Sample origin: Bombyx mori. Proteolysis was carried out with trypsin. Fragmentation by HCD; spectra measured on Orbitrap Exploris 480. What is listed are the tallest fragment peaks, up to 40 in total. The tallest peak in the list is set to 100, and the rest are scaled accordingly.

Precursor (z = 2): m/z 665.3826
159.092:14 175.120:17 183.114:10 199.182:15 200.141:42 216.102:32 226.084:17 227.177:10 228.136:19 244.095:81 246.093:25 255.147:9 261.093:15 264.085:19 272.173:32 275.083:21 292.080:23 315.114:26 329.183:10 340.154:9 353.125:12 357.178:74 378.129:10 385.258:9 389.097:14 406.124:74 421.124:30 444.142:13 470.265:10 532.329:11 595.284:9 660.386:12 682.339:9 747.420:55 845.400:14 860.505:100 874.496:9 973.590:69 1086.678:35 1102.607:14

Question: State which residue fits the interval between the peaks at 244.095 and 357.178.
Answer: The gap amounts to 113.083; the matching residue is leucine or isoleucine (L/I) at residue mass 113.084.

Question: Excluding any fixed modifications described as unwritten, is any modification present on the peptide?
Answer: No, none to report.

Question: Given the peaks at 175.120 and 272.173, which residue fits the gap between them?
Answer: Taking the difference yields 97.053, in agreement with proline (P), residue mass 97.053.

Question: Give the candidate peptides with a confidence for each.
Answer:
1. NELILSQFLPR	99%

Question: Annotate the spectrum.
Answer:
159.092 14 unassigned
175.120 17 y1
183.114 10 unassigned
199.182 15 LI-CO internal
200.141 42 unassigned
216.102 32 a2
226.084 17 b2-H2O
227.177 10 LI internal
228.136 19 unassigned
244.095 81 b2
246.093 25 unassigned
255.147 9 y2-NH3
261.093 15 unassigned
264.085 19 unassigned
272.173 32 y2
275.083 21 unassigned
292.080 23 unassigned
315.114 26 unassigned
329.183 10 a3
340.154 9 b3-NH3
353.125 12 unassigned
357.178 74 b3
378.129 10 unassigned
385.258 9 y3
389.097 14 unassigned
406.124 74 unassigned
421.124 30 unassigned
444.142 13 unassigned
470.265 10 b4
532.329 11 y4
595.284 9 unassigned
660.386 12 y5
682.339 9 unassigned
747.420 55 y6
845.400 14 unassigned
860.505 100 y7
874.496 9 unassigned
973.590 69 y8
1086.678 35 y9
1102.607 14 unassigned

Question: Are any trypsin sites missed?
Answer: No missed sites.